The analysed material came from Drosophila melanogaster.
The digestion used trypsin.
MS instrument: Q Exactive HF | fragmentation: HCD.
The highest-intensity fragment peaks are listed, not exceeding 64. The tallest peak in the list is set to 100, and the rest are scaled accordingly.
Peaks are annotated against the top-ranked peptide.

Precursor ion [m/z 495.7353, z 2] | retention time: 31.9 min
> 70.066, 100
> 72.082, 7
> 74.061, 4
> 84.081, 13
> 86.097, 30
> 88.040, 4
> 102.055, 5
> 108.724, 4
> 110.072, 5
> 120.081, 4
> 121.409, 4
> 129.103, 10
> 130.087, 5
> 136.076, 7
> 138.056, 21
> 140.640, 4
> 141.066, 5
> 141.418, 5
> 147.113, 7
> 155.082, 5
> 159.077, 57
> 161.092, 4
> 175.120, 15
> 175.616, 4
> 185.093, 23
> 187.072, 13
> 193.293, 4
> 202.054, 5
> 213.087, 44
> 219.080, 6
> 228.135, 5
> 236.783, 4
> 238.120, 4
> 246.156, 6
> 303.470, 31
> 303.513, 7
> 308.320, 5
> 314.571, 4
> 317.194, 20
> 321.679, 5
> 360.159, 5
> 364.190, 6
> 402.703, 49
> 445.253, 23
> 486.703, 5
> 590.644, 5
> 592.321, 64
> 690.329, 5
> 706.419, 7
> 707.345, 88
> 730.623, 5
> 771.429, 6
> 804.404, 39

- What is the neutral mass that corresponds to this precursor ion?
  989.456 Da, where the mass equals 2 times (m/z − 1.00728).

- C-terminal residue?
  Arginine, i.e. R.

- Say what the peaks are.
  y1 175.120
y2 246.156
y3 317.194
y4 445.253
y5 592.321
y6 707.345
y7 804.404
y7²⁺ 402.703
b2 187.072
y6-NH3 690.329
a1 88.040
a2 159.077
int PD-CO 185.093
int PD 213.087
imm P 70.066
imm F 120.081

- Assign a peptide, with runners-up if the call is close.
  #1 DAPDFQAAR	0.99

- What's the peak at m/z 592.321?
  The ion at m/z 592.321 is y5, corresponding to the last 5 residues (FQAAR), charge 1+.

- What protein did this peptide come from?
  Asparagine synthetase [glutamine-hydrolyzing] (AsnS, Q7KTW9), residues 282 to 290.

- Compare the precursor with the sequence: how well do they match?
  We calculate m/z 495.7356, so the error is -0.6 ppm.

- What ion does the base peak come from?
  At m/z 70.066 the ion is imm P, which denotes the immonium ion of proline.